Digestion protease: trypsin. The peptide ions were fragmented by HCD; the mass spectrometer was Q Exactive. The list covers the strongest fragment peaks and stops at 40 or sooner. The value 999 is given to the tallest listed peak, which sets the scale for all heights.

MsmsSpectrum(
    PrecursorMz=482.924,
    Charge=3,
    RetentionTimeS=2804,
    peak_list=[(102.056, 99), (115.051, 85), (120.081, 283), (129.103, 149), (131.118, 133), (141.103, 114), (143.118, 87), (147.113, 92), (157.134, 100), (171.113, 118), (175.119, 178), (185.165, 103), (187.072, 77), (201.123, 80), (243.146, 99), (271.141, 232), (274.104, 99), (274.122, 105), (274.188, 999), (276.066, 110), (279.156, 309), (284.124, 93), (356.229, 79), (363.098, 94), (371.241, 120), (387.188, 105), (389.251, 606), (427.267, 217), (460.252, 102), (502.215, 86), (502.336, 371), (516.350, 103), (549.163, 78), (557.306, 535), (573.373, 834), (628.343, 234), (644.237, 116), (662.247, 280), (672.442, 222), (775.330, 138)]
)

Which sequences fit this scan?
LC[Carbamidomethyl]DSGELVAIK[GG]K (confidence 0.98)

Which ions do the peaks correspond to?
- y1+, 147.113
- y2+, 389.251
- y3+, 502.336
- y4+, 573.373
- y5+, 672.442
- b2+, 274.122
- b6+, 662.247
- b7+, 775.330
- y1-H2O+, 129.103
- y2-H2O+, 371.241
- b6-H2O+, 644.237
- int(SGE), 274.104
- int(C[Carbamidomethyl]DS), 363.098
- int(SGEL), 387.188
- int(AIK[GG]), 427.267
- immonium E, 102.056

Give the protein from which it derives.
Glycogen synthase kinase-3 beta (GSK3B, P49841), residues 75 to 86.

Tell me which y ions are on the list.
y1, y2, y3, y4 and y5.

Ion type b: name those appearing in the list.
b2, b6 and b7.

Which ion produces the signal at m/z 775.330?
The signal at m/z 775.330 is annotated b7+: the first 7 residues (LCDSGEL), charge 1+.